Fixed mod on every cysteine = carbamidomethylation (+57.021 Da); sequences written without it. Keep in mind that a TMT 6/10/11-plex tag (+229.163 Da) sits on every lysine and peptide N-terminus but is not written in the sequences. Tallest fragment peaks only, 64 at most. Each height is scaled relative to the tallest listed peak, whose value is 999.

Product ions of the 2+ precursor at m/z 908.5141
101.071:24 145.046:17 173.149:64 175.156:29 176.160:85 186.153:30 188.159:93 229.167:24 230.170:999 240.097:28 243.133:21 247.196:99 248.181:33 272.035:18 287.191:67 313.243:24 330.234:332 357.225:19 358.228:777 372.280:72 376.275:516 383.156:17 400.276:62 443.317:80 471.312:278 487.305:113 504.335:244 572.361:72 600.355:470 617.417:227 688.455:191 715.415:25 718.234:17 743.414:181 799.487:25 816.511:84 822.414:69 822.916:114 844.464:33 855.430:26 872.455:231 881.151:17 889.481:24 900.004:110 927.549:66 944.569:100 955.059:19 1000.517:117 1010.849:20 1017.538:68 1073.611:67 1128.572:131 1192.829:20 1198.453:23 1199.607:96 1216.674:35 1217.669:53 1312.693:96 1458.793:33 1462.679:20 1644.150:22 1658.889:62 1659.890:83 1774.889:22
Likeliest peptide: QLEE(me)EQQALQK (prob. 90%)
Molecular formula: C73[13C]8H136N18[15N]2O26
Bonds covered: 10 of 10
Organism: Mus musculus
Precursor neutral mass: 1815.014 Da
Fragment matches: 101.071 imm(Q); 230.170 intact tag; 243.133 int(LE); 330.234 a1; 358.228 b1; 376.275 y1; 443.317 a2; 471.312 b2; 487.305 y2-NH3; 504.335 y2; 572.361 a3; 600.355 b3; 617.417 y3; 688.455 y4; 715.415 a4; 743.414 b4; 799.487 y5-NH3; 816.511 y5; 844.464 a5; 855.430 b5-NH3; 872.455 b5; 900.004 precursor-NH3++; 927.549 y6-NH3; 944.569 y6; 1000.517 b6; 1073.611 y7; 1128.572 b7; 1199.607 b8; 1216.674 y8; 1217.669 y8 13C; 1312.693 b9; 1458.793 y10

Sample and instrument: organism=Mus musculus. The sample: strain: C57BL/6 background; material: tibialis anterior muscle; health: mixed: healthy and Duchenne muscular dystrophy models; multiplexed genotypes: wild type, mdx, mdx52 (3 mice each); fraction: IEF fraction 51. Digestion was done with trypsin. How were the spectra acquired? On Q Exactive, using HCD.